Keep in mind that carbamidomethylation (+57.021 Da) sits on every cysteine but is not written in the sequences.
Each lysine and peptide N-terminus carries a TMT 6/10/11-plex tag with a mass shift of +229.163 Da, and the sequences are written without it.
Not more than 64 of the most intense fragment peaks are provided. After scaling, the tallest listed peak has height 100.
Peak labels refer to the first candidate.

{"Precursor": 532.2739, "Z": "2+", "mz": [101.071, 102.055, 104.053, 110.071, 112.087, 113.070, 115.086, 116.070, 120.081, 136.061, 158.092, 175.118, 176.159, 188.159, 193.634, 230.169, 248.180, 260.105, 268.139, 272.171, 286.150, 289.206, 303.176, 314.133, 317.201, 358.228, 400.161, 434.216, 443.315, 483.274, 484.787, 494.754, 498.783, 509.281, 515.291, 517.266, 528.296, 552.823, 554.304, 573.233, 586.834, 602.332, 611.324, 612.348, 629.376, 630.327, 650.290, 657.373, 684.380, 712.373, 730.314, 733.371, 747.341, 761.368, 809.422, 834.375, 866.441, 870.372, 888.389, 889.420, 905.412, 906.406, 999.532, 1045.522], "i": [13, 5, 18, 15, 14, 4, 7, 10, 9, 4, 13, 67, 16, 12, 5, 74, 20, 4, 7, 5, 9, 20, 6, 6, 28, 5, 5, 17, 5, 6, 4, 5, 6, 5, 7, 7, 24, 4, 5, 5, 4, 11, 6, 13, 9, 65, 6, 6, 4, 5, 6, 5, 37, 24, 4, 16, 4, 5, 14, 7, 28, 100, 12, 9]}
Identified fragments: 175.118 y1 +R, 303.176 y2 +Q, 434.216 y3 +M, 650.290 y5 +SE, 747.341 y6 +P, 317.201 b1 +S, 630.327 b4 +PSE, 761.368 b5 +M, 889.420 b6 +Q, 158.092 y1-NH3, 286.150 y2-NH3, 730.314 y6-NH3, 483.274 b3-H2O, 289.206 a1, 602.332 a4, 733.371 a5, 314.133 internal-PSE, 573.233 internal-PSEMQ, 101.071 imm(Q), 102.055 imm(E), 104.053 imm(M), 112.087 imm(R-NH3), 230.169 whole tag
Hits: {"SPSEMQR": 0.90}
Formula: C40[13C]4H75N12[15N]O15S | Theoretical neutral mass: 1062.5331 Da | Explained intensity: 51% | Backbone bonds with an ion: 5 of 6 | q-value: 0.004 | Protein match: Lethal giant larvae homologue 2 domain-containing protein (NEMVEDRAFT_v1g85009, A7RKR7) | Species: Nematostella vectensis

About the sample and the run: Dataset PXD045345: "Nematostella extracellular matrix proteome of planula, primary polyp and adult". The sample derives from Nematostella vectensis. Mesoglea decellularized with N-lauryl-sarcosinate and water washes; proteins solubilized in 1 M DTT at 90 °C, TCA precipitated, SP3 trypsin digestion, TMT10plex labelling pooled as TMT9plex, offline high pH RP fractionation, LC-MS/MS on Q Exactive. Recorded for this sample: material: decellularized mesoglea (extracellular matrix). Proteolytic enzyme: trypsin. Spectra were acquired on Q Exactive.